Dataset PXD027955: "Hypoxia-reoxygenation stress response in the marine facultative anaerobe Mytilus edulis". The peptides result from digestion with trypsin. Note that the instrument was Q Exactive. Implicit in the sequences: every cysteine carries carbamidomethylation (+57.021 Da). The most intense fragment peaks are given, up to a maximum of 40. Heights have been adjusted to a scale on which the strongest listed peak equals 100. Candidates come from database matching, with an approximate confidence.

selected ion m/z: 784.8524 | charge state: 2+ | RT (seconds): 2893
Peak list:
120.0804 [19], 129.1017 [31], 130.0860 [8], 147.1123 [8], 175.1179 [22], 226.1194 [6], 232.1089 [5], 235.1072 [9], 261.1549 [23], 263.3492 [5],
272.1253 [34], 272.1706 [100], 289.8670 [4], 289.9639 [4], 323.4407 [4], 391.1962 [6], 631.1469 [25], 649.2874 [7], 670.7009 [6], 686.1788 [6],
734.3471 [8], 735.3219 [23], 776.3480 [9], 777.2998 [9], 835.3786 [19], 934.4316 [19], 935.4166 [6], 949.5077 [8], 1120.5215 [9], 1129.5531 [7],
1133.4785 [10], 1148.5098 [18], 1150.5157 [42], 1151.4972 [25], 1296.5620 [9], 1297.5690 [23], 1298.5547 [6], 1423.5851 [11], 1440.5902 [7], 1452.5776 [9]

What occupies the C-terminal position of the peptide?
Lysine, symbol K.

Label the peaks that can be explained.
y1 = 147.1123 | y2 = 261.1549 | y6 = 835.3786 | y7 = 934.4316 | y9 = 1150.5157 | y10 = 1297.5690 | y10²⁺ = 649.2874 | y12²⁺ = 735.3219 | b3 = 272.1253 | b7 = 734.3471 | b10 = 1148.5098 | y1-NH3 = 130.0860 | y9-NH3 = 1133.4785 | y12-NH3 = 1452.5776 | a2 = 129.1017 | a10 = 1120.5215 | parent-NH3²⁺ = 776.3480 | internal-FS = 235.1072 | F immonium = 120.0804

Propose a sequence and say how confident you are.
VGDFSEVREECNK
How sure: 99%

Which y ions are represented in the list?
y1, y2, y6, y7, y9, y10 and y12.

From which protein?
peptidylprolyl isomerase (MEDL_23279, A0A8S3RIT4), residues 351 to 363.

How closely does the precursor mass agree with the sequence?
Error -2.2 ppm vs. calculated m/z 784.8541.